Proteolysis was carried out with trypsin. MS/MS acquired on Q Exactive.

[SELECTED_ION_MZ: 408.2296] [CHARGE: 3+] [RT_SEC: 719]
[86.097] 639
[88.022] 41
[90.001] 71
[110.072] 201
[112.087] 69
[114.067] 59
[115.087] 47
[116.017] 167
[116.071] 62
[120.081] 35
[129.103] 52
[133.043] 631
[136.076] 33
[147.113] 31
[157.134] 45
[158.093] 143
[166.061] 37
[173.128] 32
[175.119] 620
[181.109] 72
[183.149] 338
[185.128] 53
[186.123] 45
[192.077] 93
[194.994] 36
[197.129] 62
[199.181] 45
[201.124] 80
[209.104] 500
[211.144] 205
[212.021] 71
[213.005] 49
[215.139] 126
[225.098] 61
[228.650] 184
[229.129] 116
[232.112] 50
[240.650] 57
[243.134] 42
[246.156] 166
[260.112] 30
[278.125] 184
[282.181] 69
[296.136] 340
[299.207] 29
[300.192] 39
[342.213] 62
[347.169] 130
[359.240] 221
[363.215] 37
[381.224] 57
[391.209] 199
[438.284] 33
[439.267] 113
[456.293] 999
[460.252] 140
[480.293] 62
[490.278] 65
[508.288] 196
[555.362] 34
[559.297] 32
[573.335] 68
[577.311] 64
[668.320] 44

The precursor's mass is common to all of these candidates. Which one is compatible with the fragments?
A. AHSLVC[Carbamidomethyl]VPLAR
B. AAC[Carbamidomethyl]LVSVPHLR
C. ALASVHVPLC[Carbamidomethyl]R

Answer: A
b and y ions matched: 10 for A, 1 for B and 3 for C.

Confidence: 0.99
Assigned peaks:
175.119,y1
246.156,y2
359.240,y3
456.293,y4
228.650,y4(2+)
555.362,y5
209.104,b2
296.136,b3
508.288,b5
668.320,b6
158.093,y1-17
229.129,y2-17
342.213,y3-17
438.284,y4-18
439.267,y4-17
278.125,b3-18
391.209,b4-18
490.278,b5-18
181.109,a2
480.293,a5
157.134,int(LA-28)
173.128,int(SL-28)
183.149,int(PL-28)
185.128,int(LA)
197.129,int(VP)
201.124,int(SL)
211.144,int(PL)
225.098,int(HS)
282.181,int(PLA)
300.192,int(SLV)
86.097,imm. L/I
110.072,imm. H
112.087,imm. R-17
133.043,imm. C(cam)